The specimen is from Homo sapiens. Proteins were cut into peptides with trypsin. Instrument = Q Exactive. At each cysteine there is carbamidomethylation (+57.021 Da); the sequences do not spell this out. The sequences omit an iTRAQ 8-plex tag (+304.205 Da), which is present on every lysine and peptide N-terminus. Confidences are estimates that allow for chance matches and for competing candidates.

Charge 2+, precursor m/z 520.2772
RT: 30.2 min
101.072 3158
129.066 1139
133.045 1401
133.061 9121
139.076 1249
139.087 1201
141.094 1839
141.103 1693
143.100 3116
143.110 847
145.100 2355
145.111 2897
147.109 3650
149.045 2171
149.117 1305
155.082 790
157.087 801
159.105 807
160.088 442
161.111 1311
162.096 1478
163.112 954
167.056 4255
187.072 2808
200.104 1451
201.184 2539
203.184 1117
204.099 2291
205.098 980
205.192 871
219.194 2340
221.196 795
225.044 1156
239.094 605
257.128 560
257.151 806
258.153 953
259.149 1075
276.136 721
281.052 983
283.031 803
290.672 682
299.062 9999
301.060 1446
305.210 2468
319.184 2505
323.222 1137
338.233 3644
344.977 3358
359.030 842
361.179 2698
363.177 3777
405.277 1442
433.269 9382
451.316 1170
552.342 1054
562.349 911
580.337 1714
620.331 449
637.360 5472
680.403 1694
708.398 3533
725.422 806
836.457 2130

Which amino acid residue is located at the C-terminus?
N, that is, asparagine.

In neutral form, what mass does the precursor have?
1038.540 Da [(m/z − 1.00728) × 2].

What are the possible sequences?
QFGAQAN
Estimated confidence: near certain

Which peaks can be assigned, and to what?
133.061,y1
204.099,y2
433.269,b1
580.337,b2
637.360,b3
708.398,b4
836.457,b5
187.072,y2-NH3
620.331,b3-NH3
405.277,a1
552.342,a2
680.403,a4
276.136,int(FGA)
101.072,imm. Q
305.210,whole tag

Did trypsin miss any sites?
None.

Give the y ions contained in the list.
y1 and y2.

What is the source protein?
Alpha-actinin-1 (ACTN1, P12814), residues 634 to 640.

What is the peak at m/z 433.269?
The identity of the m/z 433.269 peak is b1: the first residue (Q), charge 1+.